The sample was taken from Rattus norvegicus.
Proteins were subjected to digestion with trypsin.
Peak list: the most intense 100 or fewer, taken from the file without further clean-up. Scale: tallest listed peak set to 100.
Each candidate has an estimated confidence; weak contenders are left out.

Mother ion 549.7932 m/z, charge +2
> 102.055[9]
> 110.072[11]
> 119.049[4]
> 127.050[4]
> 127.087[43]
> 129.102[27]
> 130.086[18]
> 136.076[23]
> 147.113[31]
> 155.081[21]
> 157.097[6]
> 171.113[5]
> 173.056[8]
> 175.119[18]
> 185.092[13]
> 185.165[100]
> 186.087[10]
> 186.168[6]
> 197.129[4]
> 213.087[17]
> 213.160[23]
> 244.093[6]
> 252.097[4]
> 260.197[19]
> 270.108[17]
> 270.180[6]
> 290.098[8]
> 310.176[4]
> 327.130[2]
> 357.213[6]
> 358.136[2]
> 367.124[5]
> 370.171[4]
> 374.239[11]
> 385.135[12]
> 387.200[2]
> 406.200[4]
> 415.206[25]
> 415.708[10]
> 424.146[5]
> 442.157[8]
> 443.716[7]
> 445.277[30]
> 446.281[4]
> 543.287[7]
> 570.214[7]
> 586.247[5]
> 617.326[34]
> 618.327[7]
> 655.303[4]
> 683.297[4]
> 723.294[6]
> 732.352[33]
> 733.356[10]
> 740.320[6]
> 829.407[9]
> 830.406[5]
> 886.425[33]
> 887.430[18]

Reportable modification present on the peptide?
No modification to report.

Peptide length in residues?
Number of residues: 11.

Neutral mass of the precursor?
That works out to 1097.572 Da: (m/z − 1.00728) × 2.

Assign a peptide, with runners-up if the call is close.
1. VLGPDGDANLK	almost certain, 99%

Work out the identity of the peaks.
m/z 147.113: y1 +K
m/z 260.197: y2 +L
m/z 374.239: y3 +N
m/z 445.277: y4 +A
m/z 617.326: y6 +GD
m/z 732.352: y7 +D
m/z 829.407: y8 +P
m/z 415.206: y8(2+)
m/z 886.425: y9 +G
m/z 443.716: y9(2+)
m/z 213.160: b2 +VL
m/z 270.180: b3 +G
m/z 129.102: y1-H2O
m/z 130.086: y1-NH3
m/z 357.213: y3-NH3
m/z 406.200: y8-H2O(2+)
m/z 185.165: a2
m/z 127.087: internal GP-CO
m/z 155.081: internal GP
m/z 171.113: internal LG
m/z 173.056: internal DG
m/z 185.092: internal PD-CO
m/z 186.087: internal AN
m/z 213.087: internal PD
m/z 244.093: internal GDA
m/z 270.108: internal GPD
m/z 327.130: internal GPDG
m/z 358.136: internal GDAN
m/z 385.135: internal PDGD
m/z 570.214: internal PDGDAN
m/z 186.168: a2 M+1
m/z 415.708: y8(2+) M+1
m/z 446.281: y4 M+1
m/z 618.327: y6 M+1
m/z 733.356: y7 M+1
m/z 830.406: y8 M+1
m/z 887.430: y9 M+1

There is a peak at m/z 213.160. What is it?
Identity of m/z 213.160: b2 - the first 2 residues (VL), charge 1+.